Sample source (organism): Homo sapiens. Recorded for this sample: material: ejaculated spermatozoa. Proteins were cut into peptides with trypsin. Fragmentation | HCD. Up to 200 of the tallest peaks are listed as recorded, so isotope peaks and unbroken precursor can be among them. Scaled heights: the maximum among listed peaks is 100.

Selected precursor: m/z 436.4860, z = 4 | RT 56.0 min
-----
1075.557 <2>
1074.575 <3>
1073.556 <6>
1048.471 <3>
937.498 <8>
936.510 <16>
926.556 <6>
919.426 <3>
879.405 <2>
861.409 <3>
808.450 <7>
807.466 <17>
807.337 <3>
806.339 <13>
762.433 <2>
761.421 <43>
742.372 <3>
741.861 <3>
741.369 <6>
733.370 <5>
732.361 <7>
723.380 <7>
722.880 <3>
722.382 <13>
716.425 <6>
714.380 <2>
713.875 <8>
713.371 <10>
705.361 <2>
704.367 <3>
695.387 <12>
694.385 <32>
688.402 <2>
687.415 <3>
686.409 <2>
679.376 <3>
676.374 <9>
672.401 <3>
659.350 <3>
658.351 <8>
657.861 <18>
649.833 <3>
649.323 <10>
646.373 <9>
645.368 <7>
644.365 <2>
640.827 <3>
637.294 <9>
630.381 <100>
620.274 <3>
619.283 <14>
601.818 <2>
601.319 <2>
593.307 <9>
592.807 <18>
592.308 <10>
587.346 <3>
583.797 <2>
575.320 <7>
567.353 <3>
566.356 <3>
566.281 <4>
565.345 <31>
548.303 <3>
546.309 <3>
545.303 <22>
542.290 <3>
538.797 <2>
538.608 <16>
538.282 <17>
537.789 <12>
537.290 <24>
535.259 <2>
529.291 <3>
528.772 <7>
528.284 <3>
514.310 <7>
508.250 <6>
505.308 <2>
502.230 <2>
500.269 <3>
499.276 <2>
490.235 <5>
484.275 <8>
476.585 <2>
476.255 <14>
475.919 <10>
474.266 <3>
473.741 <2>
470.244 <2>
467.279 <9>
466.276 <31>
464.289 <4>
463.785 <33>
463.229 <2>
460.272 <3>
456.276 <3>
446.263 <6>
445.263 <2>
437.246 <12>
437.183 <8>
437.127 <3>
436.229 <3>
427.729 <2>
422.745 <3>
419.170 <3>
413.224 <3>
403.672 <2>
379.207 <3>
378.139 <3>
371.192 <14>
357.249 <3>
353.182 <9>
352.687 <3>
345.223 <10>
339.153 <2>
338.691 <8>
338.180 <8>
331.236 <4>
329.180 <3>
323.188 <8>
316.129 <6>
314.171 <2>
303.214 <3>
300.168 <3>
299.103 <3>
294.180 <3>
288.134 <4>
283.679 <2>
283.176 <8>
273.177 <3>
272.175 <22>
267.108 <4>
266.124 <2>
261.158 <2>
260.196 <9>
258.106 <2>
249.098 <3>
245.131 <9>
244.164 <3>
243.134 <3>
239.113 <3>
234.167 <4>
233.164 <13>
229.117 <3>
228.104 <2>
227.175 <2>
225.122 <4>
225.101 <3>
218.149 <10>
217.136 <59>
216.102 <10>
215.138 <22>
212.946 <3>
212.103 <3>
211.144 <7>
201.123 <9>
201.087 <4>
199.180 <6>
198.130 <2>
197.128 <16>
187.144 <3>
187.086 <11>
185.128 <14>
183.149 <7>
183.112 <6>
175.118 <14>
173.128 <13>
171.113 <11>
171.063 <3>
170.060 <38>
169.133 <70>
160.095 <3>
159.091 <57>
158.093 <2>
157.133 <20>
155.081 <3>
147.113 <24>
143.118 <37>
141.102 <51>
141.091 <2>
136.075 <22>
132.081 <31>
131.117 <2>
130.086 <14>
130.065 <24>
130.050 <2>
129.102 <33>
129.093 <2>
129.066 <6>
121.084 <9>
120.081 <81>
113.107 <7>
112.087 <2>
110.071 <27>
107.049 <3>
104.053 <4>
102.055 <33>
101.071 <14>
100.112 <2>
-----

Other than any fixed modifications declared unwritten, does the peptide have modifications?
The answer is no.

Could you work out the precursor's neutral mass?
Multiplying (m/z − 1.00728) by 4 gives a neutral mass of 1741.915 Da.

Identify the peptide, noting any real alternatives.
LWELQHEIEVYRK
How sure: 0.99
Other candidates: none in contention

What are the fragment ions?
147.113,y1+
303.214,y2+
466.276,y3+
565.345,y4+
283.176,y4++
694.385,y5+
807.466,y6+
936.510,y7+
537.290,y8++
601.319,y9++
657.861,y10++
722.382,y11++
300.168,b2+
542.290,b4+
129.102,y1-H2O+
130.086,y1-NH3+
676.374,y5-H2O+
338.691,y5-H2O++
528.284,y8-H2O++
528.772,y8-NH3++
592.308,y9-H2O++
592.807,y9-NH3++
713.371,y11-H2O++
919.426,b7-NH3+
272.175,a2+
353.182,int. ELQ-H2O
371.192,int. ELQ
379.207,int. LQH
508.250,int. ELQH
101.071,immonium Q
102.055,immonium E
110.071,immonium H
112.087,immonium R-NH3
136.075,immonium Y
159.091,immonium W
160.095,immonium W iso1
273.177,a2+ iso1
283.679,y4++ iso1
467.279,y3+ iso1
537.789,y8++ iso1
593.307,y9-NH3++ iso1
601.818,y9++ iso1
695.387,y5+ iso1
713.875,y11-H2O++ iso1
714.380,y11-H2O++ iso2
722.880,y11++ iso1

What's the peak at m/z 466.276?
The peak at m/z 466.276 is y3+: the last 3 residues (YRK), charge 1+.

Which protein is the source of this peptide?
Fatty-acid amide hydrolase 1 (FAAH, O00519), residues 444 to 456.

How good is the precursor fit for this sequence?
That is an error of -0.1 ppm, since the calculated m/z is 436.4861.